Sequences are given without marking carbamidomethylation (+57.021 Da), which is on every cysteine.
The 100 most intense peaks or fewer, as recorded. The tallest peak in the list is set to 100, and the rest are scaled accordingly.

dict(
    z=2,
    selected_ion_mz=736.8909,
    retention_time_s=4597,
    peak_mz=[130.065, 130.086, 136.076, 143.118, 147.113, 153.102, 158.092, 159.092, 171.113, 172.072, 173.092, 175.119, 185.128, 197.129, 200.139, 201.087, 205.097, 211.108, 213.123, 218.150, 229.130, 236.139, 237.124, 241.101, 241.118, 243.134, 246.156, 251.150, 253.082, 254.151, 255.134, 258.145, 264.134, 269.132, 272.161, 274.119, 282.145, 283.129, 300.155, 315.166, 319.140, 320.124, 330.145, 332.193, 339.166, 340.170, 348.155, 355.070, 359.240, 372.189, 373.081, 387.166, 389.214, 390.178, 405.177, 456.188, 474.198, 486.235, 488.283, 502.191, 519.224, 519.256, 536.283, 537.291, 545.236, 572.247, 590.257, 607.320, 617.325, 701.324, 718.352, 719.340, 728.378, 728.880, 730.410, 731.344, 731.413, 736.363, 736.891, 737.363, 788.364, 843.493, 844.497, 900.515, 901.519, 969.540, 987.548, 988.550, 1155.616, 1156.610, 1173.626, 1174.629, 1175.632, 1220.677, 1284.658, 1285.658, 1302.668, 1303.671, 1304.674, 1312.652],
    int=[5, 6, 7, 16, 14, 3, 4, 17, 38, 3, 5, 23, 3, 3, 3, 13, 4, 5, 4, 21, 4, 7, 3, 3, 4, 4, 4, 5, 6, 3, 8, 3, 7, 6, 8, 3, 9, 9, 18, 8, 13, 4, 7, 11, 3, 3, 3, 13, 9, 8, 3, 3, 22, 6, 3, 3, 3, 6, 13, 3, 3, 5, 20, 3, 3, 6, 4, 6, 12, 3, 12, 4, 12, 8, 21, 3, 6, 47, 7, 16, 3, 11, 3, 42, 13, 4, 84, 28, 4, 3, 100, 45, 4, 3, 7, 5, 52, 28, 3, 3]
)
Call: (+42.01)-KEWSGLLEELAR - 0.99
Chemical formula: C66H105N17O21; Calculated monoisotopic mass: 1471.7671 Da; Precursor mass error: +0.1 ppm; Intensity explained: 64%; Backbone bonds with an ion: 11 of 11; Residues whose order the peaks leave open: none
Identified fragments:
- y1, 175.119
- y2, 246.156
- y3, 359.240
- y4, 488.283
- y5, 617.325
- y6, 730.410
- y7, 843.493
- y8, 900.515
- y9, 987.548
- y10, 1173.626
- y11, 1302.668
- b1, 171.113
- b2, 300.155
- b3, 486.235
- b6++, 372.189
- y1-NH3, 158.092
- y2-NH3, 229.130
- y9-H2O, 969.540
- y10-H2O, 1155.616
- y11-H2O, 1284.658
- b2-H2O, 282.145
- b2-NH3, 283.129
- a1, 143.118
- a2, 272.161
- precursor-NH3++, 728.378
- precursor++, 736.891
- internal-LA, 185.128
- internal-LE, 243.134
- internal-SGL, 258.145
- internal-WS, 274.119
- immonium W, 159.092
- precursor-NH3++ isotope, 728.880
- y6 isotope, 731.413
- y7 isotope, 844.497
- y8 isotope, 901.519
- y9 isotope, 988.550
- y10-H2O isotope, 1156.610
- y10 isotope, 1174.629
- y10 2nd isotope, 1175.632
- y11-H2O isotope, 1285.658
- y11 isotope, 1303.671
- y11 2nd isotope, 1304.674

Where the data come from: The specimen is from Homo sapiens. Cleaved with trypsin. The spectra were recorded with HCD fragmentation.